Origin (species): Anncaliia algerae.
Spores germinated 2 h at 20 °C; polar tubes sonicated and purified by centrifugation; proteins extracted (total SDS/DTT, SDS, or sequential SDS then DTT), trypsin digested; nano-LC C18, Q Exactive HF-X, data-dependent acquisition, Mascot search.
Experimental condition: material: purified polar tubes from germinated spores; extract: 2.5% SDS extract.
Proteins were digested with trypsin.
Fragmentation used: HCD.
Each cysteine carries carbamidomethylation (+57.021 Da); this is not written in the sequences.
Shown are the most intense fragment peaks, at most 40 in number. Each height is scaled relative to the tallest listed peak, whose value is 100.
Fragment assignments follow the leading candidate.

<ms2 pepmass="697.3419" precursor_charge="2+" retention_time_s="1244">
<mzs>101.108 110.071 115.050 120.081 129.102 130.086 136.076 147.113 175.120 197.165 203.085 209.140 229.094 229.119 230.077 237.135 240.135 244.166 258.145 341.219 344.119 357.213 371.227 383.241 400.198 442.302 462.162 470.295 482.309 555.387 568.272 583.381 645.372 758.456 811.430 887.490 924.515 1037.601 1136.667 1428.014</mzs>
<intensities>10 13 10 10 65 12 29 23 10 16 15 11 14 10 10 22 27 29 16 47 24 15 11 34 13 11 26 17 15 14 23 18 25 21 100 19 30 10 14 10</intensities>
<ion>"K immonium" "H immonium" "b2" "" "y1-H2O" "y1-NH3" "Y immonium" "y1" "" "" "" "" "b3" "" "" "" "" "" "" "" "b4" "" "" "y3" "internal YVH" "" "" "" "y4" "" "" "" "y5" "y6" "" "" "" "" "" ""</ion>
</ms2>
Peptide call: GGNDYEIYVHVK
Confidence in the match: secure
Not ruled out: nothing close
PTMs: none
Error: +1.3 ppm
Matched intensity: 36%
Cleavages seen: 8 of 11
Protein: Phosphomannomutase (H312_01333, A0A059F234)
Position in protein: 214-225
Measured neutral mass: 1392.669 Da